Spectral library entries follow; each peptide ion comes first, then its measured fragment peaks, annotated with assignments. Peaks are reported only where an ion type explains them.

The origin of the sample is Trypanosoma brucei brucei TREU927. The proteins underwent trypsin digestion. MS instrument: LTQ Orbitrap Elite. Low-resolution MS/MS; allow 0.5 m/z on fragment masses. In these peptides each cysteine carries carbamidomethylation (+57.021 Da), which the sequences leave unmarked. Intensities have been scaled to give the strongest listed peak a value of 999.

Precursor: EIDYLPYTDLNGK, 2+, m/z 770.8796
243.09 Th / 27 b2
340.23 Th / 50 b3-H2O
358.20 Th / 34 b3
431.28 Th / 18 y4
493.30 Th / 35 a4
503.19 Th / 195 b4-H2O
521.20 Th / 189 b4
522.20 Th / 35 b4 isotope
606.33 Th / 72 a5
616.26 Th / 176 b5-H2O
617.43 Th / 44 b5-H2O isotope
634.42 Th / 258 b5
635.30 Th / 83 b5 isotope
647.48 Th / 22 y6
762.02 Th / 64 precursor-H2O^2+
810.48 Th / 37 y7
890.53 Th / 36 y8-NH3
907.47 Th / 999 y8
908.49 Th / 456 y8 isotope
1020.57 Th / 155 y9
1021.66 Th / 83 y9 isotope
1183.65 Th / 38 y10
1184.62 Th / 32 y10 isotope
1298.65 Th / 41 y11
Probability correct: 0.99

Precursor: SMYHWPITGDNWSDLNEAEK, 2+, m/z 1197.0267
491.19 Th / 40 a4
501.34 Th / 28 b4-H2O
519.31 Th / 135 b4
590.31 Th / 27 y5
677.32 Th / 194 a5
687.43 Th / 36 b5-H2O
703.41 Th / 126 y6
705.21 Th / 599 b5
706.31 Th / 155 b5 isotope
802.39 Th / 27 b6
818.48 Th / 39 y7
905.55 Th / 77 y8
906.71 Th / 25 y8 isotope
915.53 Th / 87 b7
916.46 Th / 29 b7 isotope
938.21 Th / 93 y16^2+
1006.86 Th / 94 y17^2+
1016.52 Th / 29 b8
1088.12 Th / 75 y18^2+
1205.52 Th / 71 y10
1206.65 Th / 35 y10 isotope
1377.65 Th / 113 y12
1378.80 Th / 60 y12 isotope
1478.69 Th / 208 y13
1479.74 Th / 65 y13 isotope
1488.71 Th / 43 b12
1489.79 Th / 33 b12 isotope
1671.88 Th / 114 y15-NH3
1688.79 Th / 999 y15
1689.81 Th / 839 y15 isotope
1874.82 Th / 139 y16
1875.88 Th / 94 y16 isotope
Probability correct: 0.99